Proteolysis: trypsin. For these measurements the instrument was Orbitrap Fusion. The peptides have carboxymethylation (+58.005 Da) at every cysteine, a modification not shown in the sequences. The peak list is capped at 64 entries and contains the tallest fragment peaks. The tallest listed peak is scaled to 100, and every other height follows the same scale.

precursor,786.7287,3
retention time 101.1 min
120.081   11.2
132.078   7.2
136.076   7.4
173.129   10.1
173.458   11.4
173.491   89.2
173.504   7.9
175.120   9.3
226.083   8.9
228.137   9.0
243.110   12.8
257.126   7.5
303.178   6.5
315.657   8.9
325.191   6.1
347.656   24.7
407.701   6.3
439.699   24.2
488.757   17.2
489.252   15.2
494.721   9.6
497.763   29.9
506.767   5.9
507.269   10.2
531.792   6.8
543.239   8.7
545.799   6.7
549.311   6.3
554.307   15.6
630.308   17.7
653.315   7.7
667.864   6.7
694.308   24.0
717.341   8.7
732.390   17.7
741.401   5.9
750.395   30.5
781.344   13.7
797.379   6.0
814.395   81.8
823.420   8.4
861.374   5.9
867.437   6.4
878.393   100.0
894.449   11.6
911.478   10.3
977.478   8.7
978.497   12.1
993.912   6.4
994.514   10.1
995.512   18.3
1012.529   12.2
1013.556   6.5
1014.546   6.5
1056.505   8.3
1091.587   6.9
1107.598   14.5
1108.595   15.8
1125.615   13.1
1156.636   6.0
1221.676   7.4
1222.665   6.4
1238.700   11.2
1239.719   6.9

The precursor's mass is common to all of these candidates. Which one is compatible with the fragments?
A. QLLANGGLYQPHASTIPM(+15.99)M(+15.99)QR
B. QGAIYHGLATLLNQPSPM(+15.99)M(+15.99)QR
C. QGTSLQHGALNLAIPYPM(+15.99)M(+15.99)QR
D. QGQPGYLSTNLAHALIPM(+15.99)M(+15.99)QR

B
b and y ions with a match: 4 for A, 13 for B, 4 for C and 4 for D.

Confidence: confident
Fragment ions: imm Y = 136.076 | y1 = 175.120 | int LN = 228.137 | int NQ = 243.110 | b3 = 257.126 | y2 = 303.178 | y5-CH4SO++ = 315.657 | y5++ = 347.656 | y7-CH4SO++ = 407.701 | y7++ = 439.699 | y8-H2O++ = 494.721 | b10-H2O++ = 497.763 | b10++ = 506.767 | b11-H2O++ = 554.307 | y5-CH4SO = 630.308 | b6-NH3 = 653.315 | b13-H2O++ = 667.864 | y5 = 694.308 | y6-CH4SO = 717.341 | b14-NH3++ = 732.390 | y6 = 781.344 | y7-CH4SO = 814.395 | b8-NH3 = 823.420 | y7-NH3 = 861.374 | y7 = 878.393 | b9-NH3 = 894.449 | b9 = 911.478 | b10-H2O = 994.514 | b10-NH3 = 995.512 | b10 = 1012.529 | b11-H2O = 1107.598 | b11-NH3 = 1108.595 | b11 = 1125.615 | b12-NH3 = 1221.676 | b12 = 1238.700